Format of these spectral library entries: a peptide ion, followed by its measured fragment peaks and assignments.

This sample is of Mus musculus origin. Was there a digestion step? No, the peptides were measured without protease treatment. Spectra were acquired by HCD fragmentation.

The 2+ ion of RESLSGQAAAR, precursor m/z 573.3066
- 102.056 | 9 (imm. E)
- 109.065 | 15
- 110.072 | 22
- 112.088 | 9 (imm. R-NH3)
- 115.087 | 9
- 116.071 | 13
- 123.081 | 16
- 125.060 | 8
- 129.103 | 55
- 130.050 | 10
- 136.062 | 12
- 136.076 | 11
- 142.027 | 14
- 145.061 | 10
- 157.109 | 15 (y1-H2O+)
- 158.093 | 12 (y1-NH3+)
- 159.066 | 14
- 169.086 | 14
- 173.093 | 10
- 175.119 | 42 (y1+)
- 183.102 | 10
- 184.074 | 25
- 197.081 | 10
- 197.129 | 17
- 198.053 | 10
- 199.097 | 11
- 201.113 | 100
- 216.064 | 12
- 229.130 | 10 (y2-NH3+)
- 241.130 | 8
- 257.150 | 14
- 257.161 | 17
- 267.134 | 8
- 269.101 | 9
- 270.146 | 16
- 270.182 | 12
- 271.166 | 19
- 283.116 | 20
- 285.145 | 34
- 287.161 | 27 (y6++)
- 289.177 | 16
- 313.127 | 11
- 313.163 | 22
- 324.121 | 14
- 327.106 | 15
- 327.142 | 10
- 327.193 | 8
- 342.132 | 17
- 415.161 | 10
- 415.211 | 8 (b8++)
- 449.742 | 19
- 460.752 | 12
- 481.741 | 31
- 517.259 | 12
- 532.737 | 8
- 541.784 | 22
- 564.300 | 13 (precursor-H2O++)
- 564.793 | 92 (precursor-NH3++)
- 829.419 | 8 (b8+)
- 860.458 | 8 (y9+)
- 900.455 | 9 (b9+)
- 943.499 | 9 (a10+)
- 971.493 | 16 (b10+)
- 989.502 | 15 (y10+)
Estimated confidence: 99%